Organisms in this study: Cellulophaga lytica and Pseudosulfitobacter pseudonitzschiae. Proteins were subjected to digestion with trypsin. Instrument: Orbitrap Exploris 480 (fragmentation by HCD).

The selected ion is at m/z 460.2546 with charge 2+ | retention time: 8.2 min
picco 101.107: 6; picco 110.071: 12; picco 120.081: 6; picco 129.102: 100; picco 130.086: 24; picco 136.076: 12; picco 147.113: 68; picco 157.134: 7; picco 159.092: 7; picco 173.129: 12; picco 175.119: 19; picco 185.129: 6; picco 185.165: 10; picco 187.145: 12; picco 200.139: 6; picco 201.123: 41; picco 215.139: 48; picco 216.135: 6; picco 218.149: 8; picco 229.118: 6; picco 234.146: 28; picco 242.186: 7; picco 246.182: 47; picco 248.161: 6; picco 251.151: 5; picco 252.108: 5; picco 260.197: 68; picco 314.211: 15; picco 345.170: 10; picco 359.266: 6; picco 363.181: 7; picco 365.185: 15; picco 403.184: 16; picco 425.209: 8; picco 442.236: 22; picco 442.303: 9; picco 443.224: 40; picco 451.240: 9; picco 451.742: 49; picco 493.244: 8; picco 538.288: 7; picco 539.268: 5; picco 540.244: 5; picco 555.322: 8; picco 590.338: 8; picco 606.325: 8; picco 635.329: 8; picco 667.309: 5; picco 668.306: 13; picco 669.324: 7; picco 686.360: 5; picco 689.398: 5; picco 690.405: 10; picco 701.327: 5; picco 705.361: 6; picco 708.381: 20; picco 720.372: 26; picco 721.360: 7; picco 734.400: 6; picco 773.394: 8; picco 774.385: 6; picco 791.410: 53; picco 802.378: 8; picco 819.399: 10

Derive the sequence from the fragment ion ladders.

Precursor m/z 460.2546 at 2+ works out to 918.495 Da neutral mass.

In the y series, reading runs from the C-terminus and begins at water plus a proton (19.018):
y1 147.113: +128.095 = K
y2 234.146: +87.033 = S
y3 365.185: +131.039 = M
y4 493.244: +128.059 = Q
y5 606.325: +113.081 = L/I
y6 720.372: +114.047 = N
y7 791.410: +71.038 = A
What remains between the final y ion and the whole peptide (MH+)? 128.09 = K

Take a proton (1.007) as the start and read the b series from the N-terminus:
b2 200.139: +199.132 = perhaps A + K (order unknown)
b? 555.322: +355.183 = an unassigned stretch
b? 686.360: +131.038 = M
b? 773.394: +87.034 = S
Final b -> MH+ less water: 128.10 = K

Matched to KANLQMSK, 918.496 Da calc. The ladders do not distinguish L from I.

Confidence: high
Annotation: 147.113 y1, 234.146 y2, 365.185 y3, 493.244 y4, 606.325 y5, 720.372 y6, 791.410 y7, 200.139 b2, 555.322 b5, 686.360 b6, 773.394 b7, 129.102 y1-H2O, 130.086 y1-NH3, 216.135 y2-H2O, 774.385 y7-NH3, 538.288 b5-NH3, 101.107 a1, 451.742 parent-NH3++